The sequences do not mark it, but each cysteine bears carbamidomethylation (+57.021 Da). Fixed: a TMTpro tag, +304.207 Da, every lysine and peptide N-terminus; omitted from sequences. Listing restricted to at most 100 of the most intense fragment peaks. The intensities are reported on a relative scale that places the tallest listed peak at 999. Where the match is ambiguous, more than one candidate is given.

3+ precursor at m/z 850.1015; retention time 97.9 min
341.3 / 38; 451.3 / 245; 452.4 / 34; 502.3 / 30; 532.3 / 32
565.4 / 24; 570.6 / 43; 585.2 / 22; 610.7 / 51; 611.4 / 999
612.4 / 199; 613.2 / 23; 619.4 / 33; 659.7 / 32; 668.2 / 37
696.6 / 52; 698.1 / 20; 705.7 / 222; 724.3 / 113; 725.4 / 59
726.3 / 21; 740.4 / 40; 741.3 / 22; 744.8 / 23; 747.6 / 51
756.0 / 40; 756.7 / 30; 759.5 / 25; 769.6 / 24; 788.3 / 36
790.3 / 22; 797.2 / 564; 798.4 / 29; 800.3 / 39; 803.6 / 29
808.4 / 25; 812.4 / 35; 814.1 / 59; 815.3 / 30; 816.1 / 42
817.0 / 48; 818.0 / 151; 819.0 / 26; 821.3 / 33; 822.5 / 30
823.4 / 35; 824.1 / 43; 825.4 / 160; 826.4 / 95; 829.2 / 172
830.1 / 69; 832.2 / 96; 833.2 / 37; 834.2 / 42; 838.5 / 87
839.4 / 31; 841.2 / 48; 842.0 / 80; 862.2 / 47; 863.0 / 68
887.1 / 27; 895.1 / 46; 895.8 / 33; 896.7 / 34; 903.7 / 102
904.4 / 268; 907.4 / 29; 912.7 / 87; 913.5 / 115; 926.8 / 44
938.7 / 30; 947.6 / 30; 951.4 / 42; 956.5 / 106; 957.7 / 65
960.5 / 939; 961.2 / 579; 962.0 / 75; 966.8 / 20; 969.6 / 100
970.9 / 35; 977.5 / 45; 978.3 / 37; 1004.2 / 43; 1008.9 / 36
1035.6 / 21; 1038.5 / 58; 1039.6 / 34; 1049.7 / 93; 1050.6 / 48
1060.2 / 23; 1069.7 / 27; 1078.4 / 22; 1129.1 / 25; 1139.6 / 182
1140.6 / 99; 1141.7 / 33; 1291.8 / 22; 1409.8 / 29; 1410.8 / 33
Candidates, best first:
1. NISQCMTPDQLMTLCK, 99%
Modifications: only the fixed ones | Mass error: +0.5 ppm | Intensity explained: 53% | Cleavages seen: 10 of 15 | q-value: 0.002 | Organism: Homo sapiens | Measured neutral mass: 2547.283 Da | Order taken from the database: N1-I2, Q4-C5, P8-L11
Annotation:
451.3  y1+
452.4  y1+ iso1
532.3  b2+
611.4  y2+
612.4  y2+ iso1
619.4  b3+
705.7  y9++
724.3  y3+
725.4  y3+ iso1
756.0  y10++
797.2  b11++
825.4  y4+
826.4  y4+ iso1
907.4  b5+
912.7  b13++
956.5  y5+
960.5  b14-H2O++
969.6  b14++
1038.5  b6+
1039.6  b6+ iso1
1049.7  b15++
1139.6  b7+
1140.6  b7+ iso1
1409.8  y9+

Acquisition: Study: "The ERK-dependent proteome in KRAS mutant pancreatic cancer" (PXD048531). Origin (species): Homo sapiens. Experimental condition: material: cultured cells; health: pancreatic ductal adenocarcinoma (KRAS mutant); extract: total peptides (global proteome); multiplexed conditions: SCH772984 1 uM vs vehicle (DMSO), 1 h and 24 h; fraction: 15. Digestion protease: trypsin. Run on Orbitrap Fusion Lumos, fragmented with CID. MS2 resolution: low (0.5 m/z tolerance).